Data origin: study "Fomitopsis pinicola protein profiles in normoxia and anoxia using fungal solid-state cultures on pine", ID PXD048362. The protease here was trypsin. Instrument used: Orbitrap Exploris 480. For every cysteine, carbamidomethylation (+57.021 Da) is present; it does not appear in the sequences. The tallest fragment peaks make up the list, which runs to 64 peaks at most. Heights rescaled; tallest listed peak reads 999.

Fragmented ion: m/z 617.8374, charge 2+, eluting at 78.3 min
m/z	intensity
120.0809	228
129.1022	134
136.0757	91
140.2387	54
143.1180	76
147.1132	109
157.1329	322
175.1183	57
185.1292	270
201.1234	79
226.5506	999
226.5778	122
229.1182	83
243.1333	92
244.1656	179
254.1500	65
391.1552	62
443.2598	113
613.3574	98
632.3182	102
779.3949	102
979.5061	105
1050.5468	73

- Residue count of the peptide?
  11 residues in total.

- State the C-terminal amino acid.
  Lysine [K].

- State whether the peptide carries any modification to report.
  No modifications to list.

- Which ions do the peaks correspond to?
  120.0809 (imm(F)), 129.1022 (y1-H2O), 147.1132 (y1), 157.1329 (a2), 185.1292 (b2), 632.3182 (y5), 779.3949 (y6), 979.5061 (y8), 1050.5468 (y9)

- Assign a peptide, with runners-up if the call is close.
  {"ALASLFDQLEK": "99%"}

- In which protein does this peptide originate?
  Acyltransferase (FOMPIDRAFT_146865, S8DL32, Fomitopsis schrenkii), residues 526 to 536.

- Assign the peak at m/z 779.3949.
  The peak at m/z 779.3949 is the ion y6, which here means the last 6 residues (FDQLEK), charge 1+.